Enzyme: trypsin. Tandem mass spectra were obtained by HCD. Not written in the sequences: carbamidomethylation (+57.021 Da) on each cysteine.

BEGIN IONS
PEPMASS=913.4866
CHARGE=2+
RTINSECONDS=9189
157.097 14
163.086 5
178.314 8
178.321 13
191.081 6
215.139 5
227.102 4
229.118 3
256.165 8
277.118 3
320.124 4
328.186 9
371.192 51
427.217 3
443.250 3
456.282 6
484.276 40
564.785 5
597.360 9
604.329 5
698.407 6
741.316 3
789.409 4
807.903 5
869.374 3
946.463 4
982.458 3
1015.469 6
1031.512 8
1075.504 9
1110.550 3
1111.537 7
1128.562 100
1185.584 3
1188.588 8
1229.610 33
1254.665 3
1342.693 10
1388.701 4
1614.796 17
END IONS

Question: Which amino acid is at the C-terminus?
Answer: K, lysine.

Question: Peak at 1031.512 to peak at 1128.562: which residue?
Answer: Gap 97.050: proline (P), residue mass 97.053.

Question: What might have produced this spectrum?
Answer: [Carbamyl]-IVDLLTPGNANASEQLK - 90%

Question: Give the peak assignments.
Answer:
y5 604.33
y7 +NA 789.41
y10 +GNA 1031.51
y11 +P 1128.56
y11^2 564.79
y12 +T 1229.61
y13 +L 1342.69
b1 +[Carbamyl]-I 157.10
b2 +V 256.17
b3 +D 371.19
b4 +L 484.28
b5 +L 597.36
b6 +T 698.41
y11-H2O 1110.55
y11-NH3 1111.54
a4 456.28
int(LT) 215.14
int(DL) 229.12
int(VDL) 328.19
int(DLLT) 443.25

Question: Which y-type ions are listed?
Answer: y5, y7, y10, y11, y12 and y13.

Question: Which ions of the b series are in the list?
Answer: b1, b2, b3, b4, b5 and b6.

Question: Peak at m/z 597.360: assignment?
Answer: m/z 597.360 is labelled b5, which refers to the first 5 residues (IVDLL), charge 1+.

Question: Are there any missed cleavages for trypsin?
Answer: Zero.